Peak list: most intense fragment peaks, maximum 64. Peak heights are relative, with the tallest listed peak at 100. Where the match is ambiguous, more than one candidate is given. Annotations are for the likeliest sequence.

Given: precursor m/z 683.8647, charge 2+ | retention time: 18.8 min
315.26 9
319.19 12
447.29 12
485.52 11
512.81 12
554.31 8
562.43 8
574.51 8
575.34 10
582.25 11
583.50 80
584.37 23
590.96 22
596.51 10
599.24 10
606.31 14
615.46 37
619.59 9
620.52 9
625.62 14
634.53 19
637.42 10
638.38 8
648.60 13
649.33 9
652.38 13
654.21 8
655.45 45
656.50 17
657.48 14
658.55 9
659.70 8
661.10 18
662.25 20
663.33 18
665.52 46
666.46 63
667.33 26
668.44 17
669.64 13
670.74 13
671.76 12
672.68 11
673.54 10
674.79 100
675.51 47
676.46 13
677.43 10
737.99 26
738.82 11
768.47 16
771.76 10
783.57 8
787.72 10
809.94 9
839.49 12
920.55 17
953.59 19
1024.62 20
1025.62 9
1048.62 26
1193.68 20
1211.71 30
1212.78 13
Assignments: y2 +YH (319.19), y3 +K (447.29), y4 +H (584.37), y5 +A (655.45), y6 +L (768.47), y7 +A (839.49), y8 +N (953.59), y9 +A (1024.62), y9++ (512.81), y10++ +V (562.43), y11++ +G (590.96), y12++ +S (634.53), b7 (599.24), b9 +LA (783.57), b10 +H (920.55), b11 +K (1048.62), b12 +Y (1211.71), y5-H2O (637.42), b12-H2O (1193.68), a4 (315.26), precursor-H2O++ (674.79), y5 isotope (656.50), y9 isotope (1025.62), b12 isotope (1212.78)
Best hit: VSGVANALAHKYH
Confidence in the match: 99%
Modifications: none | Calculated monoisotopic mass: 1365.7153 Da | Error: -0.4 ppm | Bonds covered: 12 of 12 | Protein match: Globin B1 (LOC100068926, F6RF57) | Protein positions: 135-147 | Species: Equus caballus

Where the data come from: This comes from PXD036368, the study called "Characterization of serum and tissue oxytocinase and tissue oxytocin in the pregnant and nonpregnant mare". Sample from Equus caballus. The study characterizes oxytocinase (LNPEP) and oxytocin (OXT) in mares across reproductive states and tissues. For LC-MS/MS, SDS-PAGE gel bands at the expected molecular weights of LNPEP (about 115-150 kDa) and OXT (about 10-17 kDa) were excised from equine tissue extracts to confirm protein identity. Peptides were generated by digestion with trypsin. The peptides were measured on Orbitrap Fusion. Fragment tolerance: 0.5 m/z.